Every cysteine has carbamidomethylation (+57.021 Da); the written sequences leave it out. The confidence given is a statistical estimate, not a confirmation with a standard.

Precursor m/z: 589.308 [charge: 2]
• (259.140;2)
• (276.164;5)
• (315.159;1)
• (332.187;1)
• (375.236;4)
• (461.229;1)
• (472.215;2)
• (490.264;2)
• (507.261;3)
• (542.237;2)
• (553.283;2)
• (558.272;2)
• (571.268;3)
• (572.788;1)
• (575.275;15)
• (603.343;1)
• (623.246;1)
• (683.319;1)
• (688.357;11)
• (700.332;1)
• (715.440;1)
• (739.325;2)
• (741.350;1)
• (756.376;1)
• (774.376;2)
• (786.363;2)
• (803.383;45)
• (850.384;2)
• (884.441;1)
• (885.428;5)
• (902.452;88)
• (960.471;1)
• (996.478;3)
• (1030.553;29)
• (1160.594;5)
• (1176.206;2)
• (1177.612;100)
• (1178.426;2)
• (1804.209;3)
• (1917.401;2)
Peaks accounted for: 332.187 (y3) | 461.229 (y4) | 575.275 (y5) | 688.357 (y6) | 803.383 (y7) | 902.452 (y8) | 1030.553 (y9) | 276.164 (b2) | 375.236 (b3) | 490.264 (b4) | 603.343 (b5) | 960.471 (b8) | 315.159 (y3-NH3) | 786.363 (y7-NH3) | 884.441 (y8-H2O) | 885.428 (y8-NH3) | 259.140 (b2-NH3) | 1177.612 (precursor)
Proposed peptide: FKVDINENAK
Estimated confidence: 99%
Elemental formula: C52H84N14O17 | Calculated mass: 1176.6139 Da | Bonds covered: 8 of 9 | Source protein: Heat shock protein Hsp88 (PDIGIT_LOCUS334, A0A9W4U1M1) | Location: 251-260 | Measured neutral mass: 1176.601 Da | Residues the ladder does not order: A9-K10

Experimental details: Source species: Periconia digitata. Experimental condition: strain: Y3 (CNCM I-4278); material: mycelium. Proteins were digested with trypsin. MS instrument: timsTOF Pro.